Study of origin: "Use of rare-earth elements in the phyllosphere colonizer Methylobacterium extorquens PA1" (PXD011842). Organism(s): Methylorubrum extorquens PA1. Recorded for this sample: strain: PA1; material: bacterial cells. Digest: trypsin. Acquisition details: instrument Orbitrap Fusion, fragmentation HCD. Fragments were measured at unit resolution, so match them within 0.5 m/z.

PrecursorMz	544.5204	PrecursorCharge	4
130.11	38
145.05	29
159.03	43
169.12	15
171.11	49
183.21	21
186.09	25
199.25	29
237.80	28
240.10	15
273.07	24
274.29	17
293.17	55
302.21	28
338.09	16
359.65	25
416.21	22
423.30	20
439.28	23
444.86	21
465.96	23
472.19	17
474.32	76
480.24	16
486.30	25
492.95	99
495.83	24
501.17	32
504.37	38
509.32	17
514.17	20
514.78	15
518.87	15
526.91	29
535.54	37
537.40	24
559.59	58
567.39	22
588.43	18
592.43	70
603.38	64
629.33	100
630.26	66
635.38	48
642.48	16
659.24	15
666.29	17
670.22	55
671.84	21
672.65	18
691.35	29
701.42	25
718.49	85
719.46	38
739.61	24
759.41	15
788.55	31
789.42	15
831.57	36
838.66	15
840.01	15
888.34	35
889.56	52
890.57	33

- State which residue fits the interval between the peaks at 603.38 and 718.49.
  Observed 115.11, residue mass 115.03, matched to aspartate (D).

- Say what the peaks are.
  y5	474.32
y5 2+	237.80
y6 +E	603.38
y6 2+	302.21
y7 +D	718.49
y8 +L	831.57
y9 2+ +W	509.32
y11 2+ +TG	588.43
y12 2+ +Y	670.22
y13 3+ +H	492.95
y15 2+ +TV	838.66
y15 3+	559.59
y16 2+ +V	888.34
y16 3+	592.43
y17 3+ +Q	635.38
b2 +SG	145.05
b3 +Q	273.07
y7-NH3	701.42
W immonium	159.03
y7 isotope	719.46

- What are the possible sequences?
  1) SGQQVTVHYTGWLDEGGGKR (99%)

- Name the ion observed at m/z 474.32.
  That's y5 at m/z 474.32, in other words the last 5 residues (GGGKR), charge 1+.